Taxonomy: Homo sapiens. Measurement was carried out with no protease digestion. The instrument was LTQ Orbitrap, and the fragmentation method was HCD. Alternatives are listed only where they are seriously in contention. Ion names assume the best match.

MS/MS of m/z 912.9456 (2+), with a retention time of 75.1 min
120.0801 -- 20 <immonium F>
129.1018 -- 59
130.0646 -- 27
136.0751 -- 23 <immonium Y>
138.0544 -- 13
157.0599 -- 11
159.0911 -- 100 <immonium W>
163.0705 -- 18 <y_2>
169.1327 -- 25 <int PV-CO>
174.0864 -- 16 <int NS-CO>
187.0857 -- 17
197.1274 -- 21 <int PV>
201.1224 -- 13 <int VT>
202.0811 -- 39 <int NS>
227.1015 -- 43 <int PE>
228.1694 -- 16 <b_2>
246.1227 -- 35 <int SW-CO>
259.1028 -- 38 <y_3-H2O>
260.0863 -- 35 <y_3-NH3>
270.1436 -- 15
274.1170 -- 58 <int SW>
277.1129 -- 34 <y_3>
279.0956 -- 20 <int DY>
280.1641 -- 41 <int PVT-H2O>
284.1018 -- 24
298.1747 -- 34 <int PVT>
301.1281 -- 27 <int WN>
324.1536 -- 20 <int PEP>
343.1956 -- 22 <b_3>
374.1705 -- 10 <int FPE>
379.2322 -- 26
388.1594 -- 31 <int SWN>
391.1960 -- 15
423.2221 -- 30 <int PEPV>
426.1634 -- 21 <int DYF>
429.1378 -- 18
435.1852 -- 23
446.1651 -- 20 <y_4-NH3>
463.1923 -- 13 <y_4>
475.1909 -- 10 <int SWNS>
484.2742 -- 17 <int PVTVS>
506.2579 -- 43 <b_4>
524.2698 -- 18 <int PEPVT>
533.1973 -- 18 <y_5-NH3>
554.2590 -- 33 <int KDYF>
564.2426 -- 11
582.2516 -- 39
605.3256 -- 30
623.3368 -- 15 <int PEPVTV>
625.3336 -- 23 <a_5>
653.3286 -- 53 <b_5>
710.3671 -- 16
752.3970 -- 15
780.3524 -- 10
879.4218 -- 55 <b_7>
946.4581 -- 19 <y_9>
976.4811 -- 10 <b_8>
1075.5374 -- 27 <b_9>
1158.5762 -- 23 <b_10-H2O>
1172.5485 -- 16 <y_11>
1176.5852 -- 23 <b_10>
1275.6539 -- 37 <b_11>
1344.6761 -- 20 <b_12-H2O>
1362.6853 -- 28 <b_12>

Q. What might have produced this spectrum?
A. VKDYFPEPVTVSWNSG 99%

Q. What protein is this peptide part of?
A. Immunoglobulin gamma-1 heavy chain (P0DOX5), residues 148 to 163; it is shared, with other genes numbering 4.

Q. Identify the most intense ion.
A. The peak at m/z 159.0911 belongs to immonium W, i.e. the immonium ion of tryptophan.